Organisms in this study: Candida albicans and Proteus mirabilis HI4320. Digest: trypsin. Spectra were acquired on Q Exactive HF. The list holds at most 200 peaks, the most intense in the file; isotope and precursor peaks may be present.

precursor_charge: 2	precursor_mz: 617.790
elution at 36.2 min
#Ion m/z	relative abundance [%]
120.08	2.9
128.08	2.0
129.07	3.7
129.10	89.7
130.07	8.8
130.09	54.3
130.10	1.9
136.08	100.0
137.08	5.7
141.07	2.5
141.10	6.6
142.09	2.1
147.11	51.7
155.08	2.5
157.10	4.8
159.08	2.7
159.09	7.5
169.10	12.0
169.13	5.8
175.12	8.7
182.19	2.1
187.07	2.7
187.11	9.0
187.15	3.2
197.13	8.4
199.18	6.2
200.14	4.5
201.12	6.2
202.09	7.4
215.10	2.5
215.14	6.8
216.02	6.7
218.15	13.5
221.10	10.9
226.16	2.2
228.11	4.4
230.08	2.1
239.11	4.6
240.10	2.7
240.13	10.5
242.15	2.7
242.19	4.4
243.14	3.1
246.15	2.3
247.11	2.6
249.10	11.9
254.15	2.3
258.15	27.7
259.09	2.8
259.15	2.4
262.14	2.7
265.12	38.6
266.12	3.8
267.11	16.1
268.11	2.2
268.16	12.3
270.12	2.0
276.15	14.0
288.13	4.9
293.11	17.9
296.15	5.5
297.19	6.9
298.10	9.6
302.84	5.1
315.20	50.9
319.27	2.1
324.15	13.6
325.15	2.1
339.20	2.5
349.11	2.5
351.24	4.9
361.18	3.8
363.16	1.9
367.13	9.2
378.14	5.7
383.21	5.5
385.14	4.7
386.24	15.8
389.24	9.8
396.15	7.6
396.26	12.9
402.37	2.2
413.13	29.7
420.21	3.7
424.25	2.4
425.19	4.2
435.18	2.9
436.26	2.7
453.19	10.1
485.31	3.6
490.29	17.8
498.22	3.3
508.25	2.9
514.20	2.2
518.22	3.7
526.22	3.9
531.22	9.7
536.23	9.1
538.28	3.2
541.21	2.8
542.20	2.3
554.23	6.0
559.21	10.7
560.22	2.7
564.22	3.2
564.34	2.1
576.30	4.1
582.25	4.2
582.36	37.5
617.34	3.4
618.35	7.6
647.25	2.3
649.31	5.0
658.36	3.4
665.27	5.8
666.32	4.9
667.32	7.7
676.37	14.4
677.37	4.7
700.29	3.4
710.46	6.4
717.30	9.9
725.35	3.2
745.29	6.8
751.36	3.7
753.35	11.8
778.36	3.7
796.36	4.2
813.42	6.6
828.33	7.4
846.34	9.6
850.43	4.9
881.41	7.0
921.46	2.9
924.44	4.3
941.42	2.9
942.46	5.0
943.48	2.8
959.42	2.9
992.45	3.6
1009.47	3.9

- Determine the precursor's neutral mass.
  1233.565 Da; that is (m/z − 1.00728) times 2.

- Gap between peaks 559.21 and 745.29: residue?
  Between the peaks lies a gap of 186.08, matching tryptophan (W), for which the residue mass is 186.08.

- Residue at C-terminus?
  Lysine [K].

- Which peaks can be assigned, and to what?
  147.11 y(1) +K; 276.15 y(2) +E; 389.24 y(3) +L; 490.29 y(4) +T; 676.37 y(5) +W; 813.42 y(6) +H; 942.46 y(7) +E; 293.11 b(2) +YE; 559.21 b(4) +EH; 745.29 b(5) +W; 846.34 b(6) +T; 959.42 b(7) +L; 129.10 y(1)-H2O; 130.09 y(1)-NH3; 258.15 y(2)-H2O; 658.36 y(5)-H2O; 924.44 y(7)-H2O; 541.21 b(4)-H2O; 828.33 b(6)-H2O; 941.42 b(7)-H2O; 265.12 a(2); 531.22 a(4); 717.30 a(5); 378.14 internal-EEH-H2O; 396.15 internal-EEH; 425.19 internal-HWT; 435.18 internal-EHW-H2O; 453.19 internal-EHW; 538.28 internal-HWTL; 554.23 internal-EHWT; 136.08 Y immonium; 159.09 W immonium; 130.10 y(1)-H2O isotope; 137.08 Y immonium isotope; 259.15 y(2)-H2O isotope; 266.12 a(2) isotope; 560.22 b(4) isotope; 677.37 y(5) isotope

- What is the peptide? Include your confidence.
  YEEHWTLEK (almost certain)
Probable co-eluting peptide: LLQQSGTFGER (2+, m/z 618.32): 175.12 y(1); 361.18 y(3); 508.25 y(4); 666.32 y(6); 881.41 y(8); 1009.47 y(9)